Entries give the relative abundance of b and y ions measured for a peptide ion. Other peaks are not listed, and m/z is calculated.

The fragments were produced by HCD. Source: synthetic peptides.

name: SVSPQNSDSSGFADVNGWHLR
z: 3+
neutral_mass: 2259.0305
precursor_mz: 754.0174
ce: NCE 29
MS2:
175.119;0.28 "y1" / 187.108;0.86 "b2" / 213.135;0.07 "y3 2+" / 274.140;0.36 "b3" / 288.203;0.20 "y2" / 334.685;0.12 "y5 2+" / 391.706;0.17 "y6 2+" / 425.262;0.39 "y3" / 441.241;0.17 "y7 2+" / 498.754;0.11 "y8 2+" /
499.251;0.07 "b5" / 534.273;0.17 "y9 2+" / 607.807;0.11 "y10 2+" / 611.341;0.14 "y4" / 636.318;0.14 "y11 2+" / 668.363;0.47 "y5" / 679.834;0.17 "y12 2+" / 723.350;0.14 "y13 2+" / 780.863;0.08 "y14 2+" / 782.406;1.00 "y6" /
824.379;0.41 "y15 2+" / 881.401;0.57 "y16 2+" / 945.430;0.21 "y17 2+" / 989.417;0.07 "b10" / 993.956;0.93 "y18 2+" / 996.501;0.58 "y8" / 1037.472;0.38 "y19 2+" / 1046.438;0.05 "b11" / 1067.538;0.43 "y9" / 1193.507;0.14 "b12" /
1214.607;0.11 "y10" / 1271.628;0.12 "y11" / 1358.660;0.09 "y12" / 1445.692;0.09 "y13"
//

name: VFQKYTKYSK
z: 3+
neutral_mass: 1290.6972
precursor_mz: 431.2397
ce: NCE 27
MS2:
147.113;0.03 "y1" / 234.145;0.05 "y2" / 247.144;0.07 "b2" / 375.203;0.02 "b3" / 395.211;0.02 "y6 2+" / 397.208;0.06 "y3" / 459.258;0.10 "y7 2+" / 523.287;0.21 "y8 2+" / 525.303;0.03 "y4" / 596.822;1.00 "y9 2+" /
626.351;0.06 "y5" / 789.414;0.12 "y6" / 917.509;0.14 "y7"
//

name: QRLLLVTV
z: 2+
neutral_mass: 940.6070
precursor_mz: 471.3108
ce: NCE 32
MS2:
118.086;0.20 "y1" / 219.134;0.72 "y2" / 256.171;0.02 "b4 2+" / 285.167;0.04 "b2" / 312.713;0.03 "b5 2+" / 398.251;0.03 "b3" / 412.771;0.04 "b7 2+" / 511.335;0.29 "b4" / 624.419;1.00 "b5" / 723.488;0.87 "b6" /
824.535;0.16 "b7"
//